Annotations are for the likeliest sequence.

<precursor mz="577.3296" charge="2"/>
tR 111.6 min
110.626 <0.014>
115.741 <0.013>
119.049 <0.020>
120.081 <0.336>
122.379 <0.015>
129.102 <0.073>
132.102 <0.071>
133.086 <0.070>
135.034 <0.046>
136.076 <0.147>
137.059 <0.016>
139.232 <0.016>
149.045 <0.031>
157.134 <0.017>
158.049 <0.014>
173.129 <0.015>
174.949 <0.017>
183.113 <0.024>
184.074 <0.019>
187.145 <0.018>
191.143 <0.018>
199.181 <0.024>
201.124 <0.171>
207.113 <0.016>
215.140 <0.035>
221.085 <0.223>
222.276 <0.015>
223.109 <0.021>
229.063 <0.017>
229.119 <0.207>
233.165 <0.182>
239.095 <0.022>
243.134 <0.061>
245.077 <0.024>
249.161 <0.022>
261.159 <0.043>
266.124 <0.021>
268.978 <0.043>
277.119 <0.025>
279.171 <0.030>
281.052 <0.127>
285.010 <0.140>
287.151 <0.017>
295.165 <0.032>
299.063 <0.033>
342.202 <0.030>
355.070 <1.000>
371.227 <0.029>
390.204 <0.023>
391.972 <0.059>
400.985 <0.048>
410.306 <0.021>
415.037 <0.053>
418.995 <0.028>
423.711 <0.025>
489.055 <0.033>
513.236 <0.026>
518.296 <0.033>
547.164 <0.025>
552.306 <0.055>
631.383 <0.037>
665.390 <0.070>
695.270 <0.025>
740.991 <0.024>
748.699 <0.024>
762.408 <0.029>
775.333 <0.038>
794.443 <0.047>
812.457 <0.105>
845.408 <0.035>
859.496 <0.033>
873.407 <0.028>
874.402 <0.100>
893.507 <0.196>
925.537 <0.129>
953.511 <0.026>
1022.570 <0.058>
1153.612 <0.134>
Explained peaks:
120.081 → Imm-F
132.102 → y1
136.076 → Imm-Y
201.124 → a2
229.119 → b2
295.165 → y2
342.202 → b3
371.227 → int(LKE)
390.204 → int(ELF)
518.296 → int(FLKE)
552.306 → y4
665.390 → y5
794.443 → y6-H2O
812.457 → y6
859.496 → b7
925.537 → y7
1022.570 → b8
Best candidate: VELFLKEYL - 0.99
Calculated mass: 1152.6431 Da
Protein's organism: Homo sapiens
Residues the ladder does not order: V1-E2, K6-E7

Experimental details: Source species: Homo sapiens. Recorded for this sample: material: primary tumor tissue (colon); clinical group: colorectal adenocarcinoma; extract: HLA class I peptides (W6/32 immunoprecipitation). Keep in mind that nobody digested this sample with a protease before measuring it. Acquisition was done on Orbitrap Ascend.